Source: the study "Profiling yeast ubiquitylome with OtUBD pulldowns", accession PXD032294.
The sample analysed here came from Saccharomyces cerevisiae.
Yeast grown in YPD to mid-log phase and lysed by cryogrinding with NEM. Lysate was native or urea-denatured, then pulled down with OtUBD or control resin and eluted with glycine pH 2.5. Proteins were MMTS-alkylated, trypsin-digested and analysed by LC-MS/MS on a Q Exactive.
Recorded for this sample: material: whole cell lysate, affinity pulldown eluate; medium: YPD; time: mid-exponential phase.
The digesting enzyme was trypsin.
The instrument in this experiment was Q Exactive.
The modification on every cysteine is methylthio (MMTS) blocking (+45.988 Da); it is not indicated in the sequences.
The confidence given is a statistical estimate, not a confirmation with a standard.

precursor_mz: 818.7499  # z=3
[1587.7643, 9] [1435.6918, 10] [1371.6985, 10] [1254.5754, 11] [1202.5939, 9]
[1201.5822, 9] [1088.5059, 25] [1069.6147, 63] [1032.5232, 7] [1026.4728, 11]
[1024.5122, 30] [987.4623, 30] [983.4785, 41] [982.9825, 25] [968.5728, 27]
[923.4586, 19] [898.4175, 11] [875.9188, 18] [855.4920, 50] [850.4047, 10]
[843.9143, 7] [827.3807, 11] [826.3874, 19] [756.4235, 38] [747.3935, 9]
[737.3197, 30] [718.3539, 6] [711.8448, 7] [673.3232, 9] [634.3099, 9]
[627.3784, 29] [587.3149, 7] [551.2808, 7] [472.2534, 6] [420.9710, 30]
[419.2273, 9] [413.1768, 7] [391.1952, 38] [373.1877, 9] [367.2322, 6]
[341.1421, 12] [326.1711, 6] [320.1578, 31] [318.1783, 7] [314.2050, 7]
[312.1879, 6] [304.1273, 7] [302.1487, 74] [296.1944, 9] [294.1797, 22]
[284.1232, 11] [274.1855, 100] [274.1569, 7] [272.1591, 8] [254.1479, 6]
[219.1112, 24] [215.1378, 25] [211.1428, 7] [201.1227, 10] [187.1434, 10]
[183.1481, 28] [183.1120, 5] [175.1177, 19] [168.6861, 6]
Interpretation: ATFAVTLVSESFLTHLSNM(ox)DVR
Confidence: near certain, 98%
Monoisotopic mass: 2453.2261 Da
Precursor error: +0.7 ppm
Explained intensity: 62%
Bonds covered: 13 of 21
Measured neutral mass: 2453.228 Da
Stretches of unproven order: A1-F3, T6-L7, S9-E10, S11-F12, S17-D20
Ion assignments:
[1587.7643, 9](y14-64) [1435.6918, 10](y12) [1371.6985, 10](y12-64) [1254.5754, 11](?) [1202.5939, 9](y10 isotope)
[1201.5822, 9](y10) [1088.5059, 25](y9) [1069.6147, 63](?) [1032.5232, 7](y18^2+) [1026.4728, 11](?)
[1024.5122, 30](b19-18^2+) [987.4623, 30](y8) [983.4785, 41](y17^2+ isotope) [982.9825, 25](y17^2+) [968.5728, 27](?)
[923.4586, 19](y16-18^2+) [898.4175, 11](?) [875.9188, 18](y15^2+) [855.4920, 50](?) [850.4047, 10](y7)
[843.9143, 7](y15-64^2+) [827.3807, 11](?) [826.3874, 19](y14^2+) [756.4235, 38](?) [747.3935, 9](?)
[737.3197, 30](y6) [718.3539, 6](y12^2+) [711.8448, 7](?) [673.3232, 9](y6-64) [634.3099, 9](?)
[627.3784, 29](?) [587.3149, 7](?) [551.2808, 7](?) [472.2534, 6](b5-18) [420.9710, 30](?)
[419.2273, 9](TFAV internal) [413.1768, 7](?) [391.1952, 38](b4) [373.1877, 9](b4-18) [367.2322, 6](?)
[341.1421, 12](?) [326.1711, 6](?) [320.1578, 31](b3) [318.1783, 7](FAV internal) [314.2050, 7](VTL internal)
[312.1879, 6](?) [304.1273, 7](?) [302.1487, 74](b3-18) [296.1944, 9](VTL-18 internal) [294.1797, 22](?)
[284.1232, 11](?) [274.1855, 100](y2) [274.1569, 7](?) [272.1591, 8](AVT internal) [254.1479, 6](AVT-18 internal)
[219.1112, 24](FA internal) [215.1378, 25](TL internal) [211.1428, 7](?) [201.1227, 10](VT internal) [187.1434, 10](TL-28 internal)
[183.1481, 28](?) [183.1120, 5](VT-18 internal) [175.1177, 19](y1) [168.6861, 6](?)